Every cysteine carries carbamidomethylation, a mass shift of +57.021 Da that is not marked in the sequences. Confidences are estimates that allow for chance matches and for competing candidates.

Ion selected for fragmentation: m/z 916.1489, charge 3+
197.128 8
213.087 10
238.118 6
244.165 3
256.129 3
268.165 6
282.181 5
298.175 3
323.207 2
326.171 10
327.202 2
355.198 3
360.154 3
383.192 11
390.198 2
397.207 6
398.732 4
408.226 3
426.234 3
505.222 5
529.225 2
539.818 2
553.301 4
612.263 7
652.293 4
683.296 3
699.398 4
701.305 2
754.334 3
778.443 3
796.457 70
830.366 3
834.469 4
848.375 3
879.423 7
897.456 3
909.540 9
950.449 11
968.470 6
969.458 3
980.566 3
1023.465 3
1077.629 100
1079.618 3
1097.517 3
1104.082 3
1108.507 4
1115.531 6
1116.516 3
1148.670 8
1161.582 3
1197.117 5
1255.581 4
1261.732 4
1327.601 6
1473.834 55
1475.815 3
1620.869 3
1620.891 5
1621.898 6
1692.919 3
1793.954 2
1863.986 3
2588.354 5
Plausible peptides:
1) GTPVADGGDLATAFPDLAPALPPKETPK	99%
Modified residues: none
Protein match: VPS9 domain-containing protein (SMACR_02200, A0A8S8ZMQ9)
Taxon: Sordaria macrospora
Ion assignments:
y10	1077.63
y7	796.46
y14	1473.83
int. PVAD	383.19
int. PDL	326.17
int. PD	213.09
y8	909.54
y11	1148.67
int. PV	197.13
y15 isotope	1621.90
int. PDLA	397.21
b3-18	238.12
int. PVA	268.17
y26	2588.35
y15	1620.89
int. LAP	282.18
int. PPKET	553.30
y12	1261.73
b14-18	1255.58
y7^2	398.73
b13-18	1108.51
y6	699.40
b4	355.20
b5-18	408.23
b3	256.13
y9	980.57
y2	244.17
b5	426.23
int. FPD	360.15
y18	1863.99
int. TPV	298.18
y7-18	778.44
y3-18	327.20
int. PPK	323.21

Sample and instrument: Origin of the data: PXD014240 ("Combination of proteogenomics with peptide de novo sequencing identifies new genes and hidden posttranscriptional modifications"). This sample is of Sordaria macrospora origin. Sample details: strain: R19027 (wild type); genotype: wild type; genome: PRJNA391581; material: mycelium; time: 7 days; medium: BMM liquid medium; method: trypsin digestion, pH 8. Digested with trypsin.